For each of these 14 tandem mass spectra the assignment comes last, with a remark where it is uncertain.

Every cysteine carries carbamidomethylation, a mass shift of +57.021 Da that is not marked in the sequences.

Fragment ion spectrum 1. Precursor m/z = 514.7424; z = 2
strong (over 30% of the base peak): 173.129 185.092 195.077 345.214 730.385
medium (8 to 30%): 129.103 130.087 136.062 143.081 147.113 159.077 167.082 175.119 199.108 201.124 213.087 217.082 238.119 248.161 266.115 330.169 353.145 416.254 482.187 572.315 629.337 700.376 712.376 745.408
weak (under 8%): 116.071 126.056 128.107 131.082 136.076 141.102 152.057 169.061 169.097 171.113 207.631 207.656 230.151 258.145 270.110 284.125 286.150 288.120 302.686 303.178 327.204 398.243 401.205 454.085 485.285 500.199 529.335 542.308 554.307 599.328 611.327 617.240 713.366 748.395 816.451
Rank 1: SLTGSS(+79.97)LQR
P(correct): 65%
Close rivals: SLTGS(+79.97)SLQR (prob. 30%)
Same sequence; the site is what is uncertain.
From protein: Phospholipid-binding protein (NCU02026, Q1K923) | Position in protein: 558-566
Identified fragments (best match): 173.13 [a2], 730.39 [y7-H3PO4], 416.25 [y3], 201.12 [b2], 629.34 [y6-H3PO4], 175.12 [y1], 572.32 [y5-H3PO4], 303.18 [y2], 286.15 [y2-NH3], 485.29 [y4-H3PO4]

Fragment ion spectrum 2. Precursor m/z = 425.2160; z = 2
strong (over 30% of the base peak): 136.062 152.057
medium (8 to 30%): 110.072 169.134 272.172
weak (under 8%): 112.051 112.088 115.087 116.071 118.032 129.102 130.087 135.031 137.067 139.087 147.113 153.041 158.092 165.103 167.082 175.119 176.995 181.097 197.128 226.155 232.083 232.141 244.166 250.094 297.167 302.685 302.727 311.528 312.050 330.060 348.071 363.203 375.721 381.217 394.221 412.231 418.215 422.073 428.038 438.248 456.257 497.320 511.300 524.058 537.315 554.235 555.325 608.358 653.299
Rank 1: VPVTT(+79.97)PR
P(correct): 50%
Close rivals: VPVT(+79.97)TPR (prob. 50%)
Same sequence; the site is what is uncertain.
Identified fragments (best match): 272.17 [y2], 169.13 [a2], 197.13 [b2], 175.12 [y1], 456.26 [y4-H3PO4], 653.30 [y5], 554.24 [y4], 112.09 [immonium R-NH3], 555.33 [y5-H3PO4], 158.09 [y1-NH3]

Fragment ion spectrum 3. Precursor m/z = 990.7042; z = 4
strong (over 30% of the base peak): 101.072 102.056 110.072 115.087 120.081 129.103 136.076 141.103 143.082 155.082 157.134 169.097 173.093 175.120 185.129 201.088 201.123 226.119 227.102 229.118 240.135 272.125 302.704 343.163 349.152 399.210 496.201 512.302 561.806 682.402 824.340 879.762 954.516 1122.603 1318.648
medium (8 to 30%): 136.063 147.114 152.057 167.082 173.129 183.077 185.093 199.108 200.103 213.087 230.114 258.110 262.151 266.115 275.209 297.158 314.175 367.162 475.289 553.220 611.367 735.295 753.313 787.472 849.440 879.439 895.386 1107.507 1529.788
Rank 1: EATT(+79.97)EGEAAAEAIPEEEEEKHVSYSEYLAQLAEKK
P(correct): 30%
Close rivals: EAT(+79.97)TEGEAAAEAIPEEEEEKHVSYSEYLAQLAEKK (prob. 30%)
Same sequence; the site is what is uncertain.
Identified fragments (best match): 129.10 [y1-H2O], 201.09 [b2], 1318.65 [y22^2], 110.07 [immonium H], 272.13 [int. EAA], 102.06 [a1], 173.09 [a2], 136.08 [immonium Y], 343.16 [int. EAAA], 101.07 [immonium Q], 183.08 [b2-H2O], 787.47 [y7], 879.44 [y22^3], 1529.79 [y13], 275.21 [y2], 147.11 [y1], 314.18 [int. EAI], 258.11 [int. GEA], 475.29 [y4]

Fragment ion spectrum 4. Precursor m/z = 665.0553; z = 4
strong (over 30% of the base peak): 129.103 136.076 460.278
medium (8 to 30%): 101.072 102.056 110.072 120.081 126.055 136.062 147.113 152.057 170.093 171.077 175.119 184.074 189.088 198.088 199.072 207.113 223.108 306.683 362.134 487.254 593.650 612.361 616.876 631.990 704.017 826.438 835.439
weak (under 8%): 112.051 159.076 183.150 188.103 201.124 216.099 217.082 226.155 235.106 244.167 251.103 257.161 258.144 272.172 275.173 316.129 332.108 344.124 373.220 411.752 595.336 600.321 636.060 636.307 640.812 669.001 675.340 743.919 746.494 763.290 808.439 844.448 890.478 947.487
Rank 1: QSYASEDYENEVRS(+79.97)PPLPSRPR
P(correct): 90%
Chemical formula: C110H170N33O42P | From protein: Actin cytoskeleton-regulatory complex protein SLA1 (NCU02978, V5IRG8) | Position in protein: 208-229
Identified fragments: 136.08 [immonium Y], 460.28 [y8^2], 198.09 [b2-H2O], 612.36 [y5], 175.12 [y1], 102.06 [immonium E], 362.13 [b3-NH3], 101.07 [a1], 207.11 [int. YA-CO], 306.68 [y5^2], 223.11 [int. SY-CO], 199.07 [b2-NH3], 189.09 [int. SE-CO], 251.10 [int. SY], 216.10 [b2], 332.11 [int. SED], 808.44 [y14-H3PO4^2], 217.08 [int. SE], 188.10 [a2], 595.34 [y5-NH3], 743.92 [y13-H3PO4^2], 235.11 [int. YA], 411.75 [y7^2], 159.08 [int. AS], 272.17 [y2], 763.29 [b7-H2O], 947.49 [y16-H3PO4^2]

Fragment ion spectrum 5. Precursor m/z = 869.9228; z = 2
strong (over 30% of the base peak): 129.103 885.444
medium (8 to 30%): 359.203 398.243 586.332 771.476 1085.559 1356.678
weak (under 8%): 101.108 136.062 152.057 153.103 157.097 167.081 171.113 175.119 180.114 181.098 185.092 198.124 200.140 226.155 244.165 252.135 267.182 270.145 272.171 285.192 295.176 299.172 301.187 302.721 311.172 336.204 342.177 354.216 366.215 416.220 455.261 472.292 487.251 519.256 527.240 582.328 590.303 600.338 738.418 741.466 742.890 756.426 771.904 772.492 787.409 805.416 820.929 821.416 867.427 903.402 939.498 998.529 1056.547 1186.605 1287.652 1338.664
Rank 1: GVKS(+79.97)TTSIPSDNLPSR
P(correct): 98%
Chemical formula: C69H120N21O29P | From protein: CBM21 domain-containing protein (NCU08779, U9W3Q8) | Position in protein: 528-543
Identified fragments: 129.10 [a2], 885.44 [y8], 1356.68 [y13-H3PO4], 586.33 [y5], 359.20 [y3], 1085.56 [y10], 175.12 [y1], 1287.65 [y12], 1186.61 [y11], 998.53 [y9], 742.89 [y14-H3PO4^2], 354.22 [b4-H3PO4], 756.43 [b8-H3PO4], 342.18 [y3-NH3], 820.93 [precursor-H3PO4^2], 157.10 [b2], 472.29 [y4], 167.08 [int. PS-H2O], 867.43 [y8-H2O], 285.19 [b3], 455.26 [b5-H3PO4], 185.09 [int. PS], 101.11 [immonium K], 267.18 [b3-H2O]

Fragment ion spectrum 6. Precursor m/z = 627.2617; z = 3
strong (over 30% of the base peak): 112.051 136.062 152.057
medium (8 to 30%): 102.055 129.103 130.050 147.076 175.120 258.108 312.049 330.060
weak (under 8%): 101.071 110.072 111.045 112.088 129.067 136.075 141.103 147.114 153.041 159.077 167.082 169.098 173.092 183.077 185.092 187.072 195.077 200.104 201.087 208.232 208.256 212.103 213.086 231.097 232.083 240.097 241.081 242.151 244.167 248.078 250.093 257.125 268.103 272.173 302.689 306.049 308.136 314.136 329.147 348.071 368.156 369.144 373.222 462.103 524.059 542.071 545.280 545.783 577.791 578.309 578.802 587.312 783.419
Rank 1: ETTETEAEAEGEAQEQQ
P(correct): 60%
Identified fragments: 102.06 [a1], 147.08 [y1], 130.05 [y1-NH3], 258.11 [y2-NH3], 101.07 [immonium Q], 257.13 [y2-H2O], 231.10 [b2], 213.09 [b2-H2O], 129.07 [y1-H2O], 314.14 [b3-H2O]

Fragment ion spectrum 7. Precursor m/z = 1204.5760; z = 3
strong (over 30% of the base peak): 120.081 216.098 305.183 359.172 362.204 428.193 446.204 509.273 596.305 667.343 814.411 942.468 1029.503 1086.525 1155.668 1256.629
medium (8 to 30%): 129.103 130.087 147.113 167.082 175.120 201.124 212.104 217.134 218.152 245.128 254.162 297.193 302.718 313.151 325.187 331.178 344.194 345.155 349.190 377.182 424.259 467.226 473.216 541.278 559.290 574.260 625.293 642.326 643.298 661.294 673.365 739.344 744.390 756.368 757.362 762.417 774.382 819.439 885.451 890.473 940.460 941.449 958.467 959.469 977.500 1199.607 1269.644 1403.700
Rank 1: TNPFNSITTPGGLVS(+79.97)PTAGASSAFGLGSGAFASFGSAK
P(correct): 55%
Close rivals: TNPFNSITT(+79.97)PGGLVSPTAGASSAFGLGSGAFASFGSAK (prob. 30%)
Same sequence; the site is what is uncertain.
From protein: Translation initiation factor eIF4E3 (NCU09546, Q7S2B5) | Position in protein: 48-85
Identified fragments (best match): 359.17 [int. NPF], 1086.53 [y12], 596.31 [y6], 362.20 [y4], 509.27 [y5], 942.47 [y10], 667.34 [y7], 1256.63 [y14], 120.08 [immonium F], 814.41 [y8], 446.20 [int. PFNS], 216.10 [b2], 1029.50 [y11], 305.18 [y3], 245.13 [int. PF], 129.10 [y1-H2O], 147.11 [y1], 217.13 [int. PF-CO], 325.19 [int. PGGL], 1403.70 [y15], 212.10 [int. NP], 377.18 [int. AFAS], 756.37 [b7-H2O], 218.15 [y2], 774.38 [b7], 959.47 [b9-H2O M+1], 885.45 [y9], 130.09 [y1-NH3], 559.29 [int. PFNSI], 1199.61 [y13], 958.47 [b9-H2O], 661.29 [b6], 424.26 [int. PGGLV], 313.15 [b3], 344.19 [y4-H2O], 1269.64 [y29-H3PO4^2], 574.26 [b5], 473.22 [int. NPFN], 201.12 [y2-NH3]

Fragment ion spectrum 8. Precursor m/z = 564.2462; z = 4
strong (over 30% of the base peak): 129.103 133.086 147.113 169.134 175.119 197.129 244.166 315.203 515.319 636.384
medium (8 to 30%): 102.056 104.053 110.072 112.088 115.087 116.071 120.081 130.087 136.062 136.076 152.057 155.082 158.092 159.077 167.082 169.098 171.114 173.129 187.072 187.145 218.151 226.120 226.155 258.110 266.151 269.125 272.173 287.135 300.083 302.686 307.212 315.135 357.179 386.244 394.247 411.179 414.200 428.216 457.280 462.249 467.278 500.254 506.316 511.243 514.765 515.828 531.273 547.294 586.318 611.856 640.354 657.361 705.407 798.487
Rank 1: IGADAVGEAADS(+79.97)DVDMAEAAPAK
P(correct): 90%
Chemical formula: C89H145N24O40PS | From protein: Uncharacterized protein (NCU02236, Q7S443) | Position in protein: 479-501
Identified fragments: 315.20 [y3], 129.10 [y1-H2O], 147.11 [y1], 104.05 [immonium M], 130.09 [y1-NH3], 102.06 [immonium E], 586.32 [y6], 386.24 [y4], 657.36 [y7], 457.28 [y5], 171.11 [b2], 357.18 [b4], 428.22 [b5], 258.11 [int. ADA], 218.15 [y2]

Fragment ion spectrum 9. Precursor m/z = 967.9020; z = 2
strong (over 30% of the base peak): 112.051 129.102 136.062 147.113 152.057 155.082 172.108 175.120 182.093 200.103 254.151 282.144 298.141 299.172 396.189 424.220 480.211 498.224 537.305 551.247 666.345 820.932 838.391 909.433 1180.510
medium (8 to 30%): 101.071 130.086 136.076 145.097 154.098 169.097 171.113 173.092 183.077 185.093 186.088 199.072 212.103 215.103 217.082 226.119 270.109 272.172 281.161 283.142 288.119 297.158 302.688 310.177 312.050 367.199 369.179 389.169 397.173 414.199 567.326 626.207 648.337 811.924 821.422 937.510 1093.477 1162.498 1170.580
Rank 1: QAVDTAASS(+79.97)DAGDEIGGYK
P(correct): 70%
Close rivals: QAVDTAAS(+79.97)SDAGDEIGGYK (prob. 25%)
Same sequence; the site is what is uncertain.
From protein: ABC transporter (NCU02544, Q7SHS0) | Position in protein: 697-715
Identified fragments (best match): 424.22 [y4], 200.10 [b2], 172.11 [a2], 155.08 [int. TA-H2O], 129.10 [y1-H2O], 299.17 [b3], 282.14 [b3-NH3], 909.43 [y9], 537.31 [y5], 182.09 [b2-H2O], 147.11 [y1], 396.19 [b4-H2O], 666.35 [y6], 1180.51 [y12-H3PO4], 838.39 [y8], 498.22 [b5-NH3], 367.20 [y3], 215.10 [int. VD], 136.08 [immonium Y], 130.09 [y1-NH3], 217.08 [int. DT], 397.17 [b4-NH3], 101.07 [a1], 1093.48 [y11-H3PO4], 270.11 [int. DTA-H2O], 183.08 [b2-NH3], 281.16 [b3-H2O], 310.18 [y2], 199.07 [int. DT-H2O], 171.11 [int. AV], 173.09 [int. TA], 288.12 [int. DTA], 648.34 [y6-H2O], 414.20 [b4], 145.10 [int. TA-CO]

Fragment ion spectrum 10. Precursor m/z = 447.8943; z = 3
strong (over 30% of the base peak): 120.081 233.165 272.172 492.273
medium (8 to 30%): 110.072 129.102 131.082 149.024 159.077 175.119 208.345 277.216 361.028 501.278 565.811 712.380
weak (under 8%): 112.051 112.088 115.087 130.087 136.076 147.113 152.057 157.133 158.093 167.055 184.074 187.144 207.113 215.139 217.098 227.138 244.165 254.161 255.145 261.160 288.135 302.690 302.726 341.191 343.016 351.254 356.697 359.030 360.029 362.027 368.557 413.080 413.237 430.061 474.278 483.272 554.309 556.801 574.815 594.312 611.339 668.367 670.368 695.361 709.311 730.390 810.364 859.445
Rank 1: LFSALTGGRS(+79.97)PR
P(correct): 99%
Chemical formula: C55H93N18O19P | From protein: Chloride channel protein (NCU06444, Q7RYX3) | Position in protein: 95-106
Identified fragments: 120.08 [immonium F], 272.17 [y2], 492.27 [y10-H3PO4^2], 233.17 [a2], 175.12 [y1], 712.38 [y7-H3PO4], 565.81 [y11-H3PO4^2], 131.08 [int. SA-CO], 159.08 [int. SA], 112.09 [immonium R-NH3], 261.16 [b2], 255.15 [y2-NH3], 413.24 [y8-H3PO4^2], 611.34 [y6-H3PO4], 158.09 [y1-NH3], 810.36 [y7], 356.70 [y7-H3PO4^2], 215.14 [int. LT], 254.16 [y2-H2O], 187.14 [int. LT-CO], 341.19 [y3-H3PO4], 709.31 [y6]

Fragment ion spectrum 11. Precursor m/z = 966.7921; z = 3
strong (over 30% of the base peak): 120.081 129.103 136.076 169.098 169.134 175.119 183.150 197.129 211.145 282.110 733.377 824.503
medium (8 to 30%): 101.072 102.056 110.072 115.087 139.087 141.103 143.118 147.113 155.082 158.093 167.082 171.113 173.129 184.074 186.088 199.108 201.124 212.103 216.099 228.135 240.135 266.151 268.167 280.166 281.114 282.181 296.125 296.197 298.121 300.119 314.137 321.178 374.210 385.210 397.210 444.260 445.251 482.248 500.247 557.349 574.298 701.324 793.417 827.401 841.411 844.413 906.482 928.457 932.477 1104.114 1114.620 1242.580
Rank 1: S(+79.97)MPALDSAGLAM(+15.99)PLAPLYAAQPTDVSSK
P(correct): 30%
Close rivals: SMPALDS(+79.97)AGLAM(+15.99)PLAPLYAAQPTDVSSK (prob. 15%); SMPALDSAGLAM(+15.99)PLAPLY(+79.97)AAQPTDVSSK (prob. 10%)
Same sequence; the site is what is uncertain.
Identified fragments (best match): 733.38 [y7], 129.10 [y1-H2O], 136.08 [immonium Y], 101.07 [immonium Q], 321.18 [y3], 147.11 [y1], 932.48 [y9], 844.41 [y8-NH3], 298.12 [b3-H3PO4], 482.25 [b5-H3PO4]

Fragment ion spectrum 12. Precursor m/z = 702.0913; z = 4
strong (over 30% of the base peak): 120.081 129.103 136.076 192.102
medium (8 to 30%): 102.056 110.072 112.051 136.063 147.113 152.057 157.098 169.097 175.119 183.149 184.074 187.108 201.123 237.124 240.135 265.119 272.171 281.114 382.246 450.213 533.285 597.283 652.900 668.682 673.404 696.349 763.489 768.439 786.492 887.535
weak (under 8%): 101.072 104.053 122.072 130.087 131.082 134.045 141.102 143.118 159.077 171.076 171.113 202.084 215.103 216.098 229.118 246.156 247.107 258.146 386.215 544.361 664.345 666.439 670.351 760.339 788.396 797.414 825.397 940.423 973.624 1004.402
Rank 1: VGTSPRPES(+79.97)PAASNSGDDLTIEQLRK
P(correct): 70%
Close rivals: VGTS(+79.97)PRPESPAASNSGDDLTIEQLRK (prob. 15%)
Same sequence; the site is what is uncertain.
From protein: Actin cytoskeleton-regulatory complex protein pan-1 (pan-1, Q7SAT8) | Position in protein: 673-698
Identified fragments (best match): 129.10 [a2], 887.54 [y7], 673.40 [y5], 240.14 [b3-H2O], 786.49 [y6], 157.10 [b2], 147.11 [y1], 102.06 [immonium E], 544.36 [y4], 788.40 [y14^2], 130.09 [y1-NH3], 101.07 [immonium Q], 258.15 [b3]

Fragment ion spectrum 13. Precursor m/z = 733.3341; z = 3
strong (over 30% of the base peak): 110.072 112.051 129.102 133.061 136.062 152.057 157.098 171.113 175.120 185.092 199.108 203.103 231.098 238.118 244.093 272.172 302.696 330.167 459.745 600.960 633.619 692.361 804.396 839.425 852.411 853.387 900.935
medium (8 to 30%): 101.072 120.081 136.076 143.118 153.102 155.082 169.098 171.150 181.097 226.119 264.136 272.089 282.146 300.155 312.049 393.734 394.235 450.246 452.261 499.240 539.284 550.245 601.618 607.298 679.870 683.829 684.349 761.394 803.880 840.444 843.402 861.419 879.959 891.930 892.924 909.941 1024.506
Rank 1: TPTPPSTTSSGGRS(+79.97)PQEQFR
P(correct): 80%
Close rivals: TPTPPSTTSS(+79.97)GGRSPQEQFR (prob. 10%)
Same sequence; the site is what is uncertain.
From protein: C6 transcription factor (NCU09804, Q7SDJ7) | Position in protein: 2-21
Identified fragments (best match): 199.11 [b2], 171.11 [a2], 804.40 [y6], 175.12 [y1], 633.62 [y17^3], 900.94 [y17-H3PO4^2], 852.41 [b9-H2O], 181.10 [b2-H2O], 803.88 [y15-H3PO4^2], 120.08 [immonium F], 300.16 [b3], 101.07 [immonium Q], 450.25 [y3], 282.15 [b3-H2O]

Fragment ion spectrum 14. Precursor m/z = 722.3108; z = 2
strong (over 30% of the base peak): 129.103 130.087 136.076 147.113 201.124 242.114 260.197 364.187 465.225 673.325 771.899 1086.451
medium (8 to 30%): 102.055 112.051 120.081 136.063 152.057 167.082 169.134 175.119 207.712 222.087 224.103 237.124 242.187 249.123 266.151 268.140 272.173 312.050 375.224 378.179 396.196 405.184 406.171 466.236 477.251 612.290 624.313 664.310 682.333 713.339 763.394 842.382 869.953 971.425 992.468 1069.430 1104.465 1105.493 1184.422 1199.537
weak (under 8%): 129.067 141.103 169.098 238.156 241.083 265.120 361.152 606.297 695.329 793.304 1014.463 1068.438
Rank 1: (-17.03)-QRQS(+79.97)FTEEDLK
P(correct): 95%
Chemical formula: C58H91N16O25P | From protein: Vacuolar protein sorting-associated protein (NCU05837, Q7S5K6) | Position in protein: 730-740
Identified fragments: 147.11 [y1], 129.10 [y1-H2O], 260.20 [y2], 1086.45 [b9-H3PO4], 130.09 [y1-NH3], 673.33 [precursor-H3PO4^2], 465.23 [b4-H3PO4], 268.14 [b2], 612.29 [b5-H3PO4], 120.08 [immonium F], 242.19 [y2-H2O], 842.38 [b7-H3PO4], 102.06 [immonium E], 375.22 [y3], 396.20 [b3], 971.43 [b8-H3PO4], 1199.54 [b10-H3PO4], 249.12 [int. FT], 1184.42 [b9], 713.34 [b6-H3PO4], 793.30 [b6-H2O]

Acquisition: Organism(s): Neurospora crassa. Digestion was done with trypsin. Recorded on Q Exactive.